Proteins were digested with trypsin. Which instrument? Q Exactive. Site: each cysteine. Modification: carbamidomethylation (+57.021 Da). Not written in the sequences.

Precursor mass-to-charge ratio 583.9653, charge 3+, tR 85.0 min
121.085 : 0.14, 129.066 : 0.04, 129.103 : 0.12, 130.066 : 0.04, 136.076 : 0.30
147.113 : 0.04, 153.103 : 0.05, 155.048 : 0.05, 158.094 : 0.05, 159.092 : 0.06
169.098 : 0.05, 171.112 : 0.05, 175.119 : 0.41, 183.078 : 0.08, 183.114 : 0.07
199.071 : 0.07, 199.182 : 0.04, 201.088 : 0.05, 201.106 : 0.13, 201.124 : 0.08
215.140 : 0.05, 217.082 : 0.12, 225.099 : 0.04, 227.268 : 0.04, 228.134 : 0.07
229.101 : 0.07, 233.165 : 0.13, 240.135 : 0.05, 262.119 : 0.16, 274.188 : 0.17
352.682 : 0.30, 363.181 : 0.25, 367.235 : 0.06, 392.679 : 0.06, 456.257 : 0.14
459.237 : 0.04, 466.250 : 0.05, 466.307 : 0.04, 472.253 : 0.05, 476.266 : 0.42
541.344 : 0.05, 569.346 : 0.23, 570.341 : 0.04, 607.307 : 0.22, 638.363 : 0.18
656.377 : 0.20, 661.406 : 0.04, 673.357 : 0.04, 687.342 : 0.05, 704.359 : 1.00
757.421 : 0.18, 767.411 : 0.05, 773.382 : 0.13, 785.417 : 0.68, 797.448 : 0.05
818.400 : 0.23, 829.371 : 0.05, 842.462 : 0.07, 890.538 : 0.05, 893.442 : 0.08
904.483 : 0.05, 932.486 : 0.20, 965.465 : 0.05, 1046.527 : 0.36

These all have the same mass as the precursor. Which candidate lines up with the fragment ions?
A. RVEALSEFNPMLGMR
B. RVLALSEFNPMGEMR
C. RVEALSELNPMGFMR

Answer: A

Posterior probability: 0.99
Fragment matches:
175.119,y1
363.181,y3
476.266,y4
607.307,y5
704.359,y6
352.682,y6^2
818.400,y7
965.465,y8
456.257,b4
569.346,b5
656.377,b6
785.417,b7
932.486,b8
1046.527,b9
158.094,y1-NH3
459.237,y4-NH3
638.363,b6-H2O
767.411,b7-H2O
541.344,a5
757.421,a7
171.112,internal LG
183.078,internal EA-H2O
183.114,internal LS-H2O
199.071,internal SE-H2O
201.088,internal EA
201.106,internal PM-CO
201.124,internal LS
217.082,internal SE
229.101,internal PM
262.119,internal FN